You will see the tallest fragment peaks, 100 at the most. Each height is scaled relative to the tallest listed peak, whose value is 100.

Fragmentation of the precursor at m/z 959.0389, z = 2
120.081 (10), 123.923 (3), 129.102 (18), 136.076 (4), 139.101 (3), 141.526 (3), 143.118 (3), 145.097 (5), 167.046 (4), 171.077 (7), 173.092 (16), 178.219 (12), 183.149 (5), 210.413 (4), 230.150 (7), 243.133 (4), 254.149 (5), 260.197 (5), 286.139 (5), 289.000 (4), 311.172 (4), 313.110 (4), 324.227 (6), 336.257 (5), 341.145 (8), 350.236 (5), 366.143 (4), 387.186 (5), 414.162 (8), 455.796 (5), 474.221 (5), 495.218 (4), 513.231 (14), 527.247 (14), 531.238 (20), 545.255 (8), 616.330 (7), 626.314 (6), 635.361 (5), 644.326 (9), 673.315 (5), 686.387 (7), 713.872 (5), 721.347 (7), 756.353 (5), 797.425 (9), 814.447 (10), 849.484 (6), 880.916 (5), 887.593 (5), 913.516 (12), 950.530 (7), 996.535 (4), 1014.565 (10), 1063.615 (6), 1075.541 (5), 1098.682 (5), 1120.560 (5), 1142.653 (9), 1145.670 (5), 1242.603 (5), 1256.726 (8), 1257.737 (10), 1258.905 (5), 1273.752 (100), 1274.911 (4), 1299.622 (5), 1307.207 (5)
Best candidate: TAVDSGIPLLTNFQVTKL, secure, 99%
Precursor mass error: +0.7 ppm | Explained intensity: 49% | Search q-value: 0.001 | Protein: Carbamoyl-phosphate synthase [ammonia], mitochondrial (CPS1, P31327) | Protein positions: 1455-1472 | Precursor neutral mass: 1916.063 Da
Peak annotations:
260.197 → y_2
849.484 → y_7
950.530 → y_8
1063.615 → y_9
1273.752 → y_11
173.092 → b_2
387.186 → b_4
474.221 → b_5
531.238 → b_6
644.326 → b_7
1256.726 → y_11-NH3
254.149 → b_3-H2O
513.231 → b_6-H2O
626.314 → b_7-H2O
145.097 → a_2
616.330 → a_7
230.150 → internal-TK
286.139 → internal-AVD
324.227 → internal-IPL
686.387 → internal-PLLTNF
120.081 → imm(F)
1257.737 → y_11-NH3 iso1

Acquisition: Taxonomy: Homo sapiens. Keep in mind that nobody digested this sample with a protease before measuring it. Spectra were acquired by HCD fragmentation; the instrument was Orbitrap Fusion Lumos.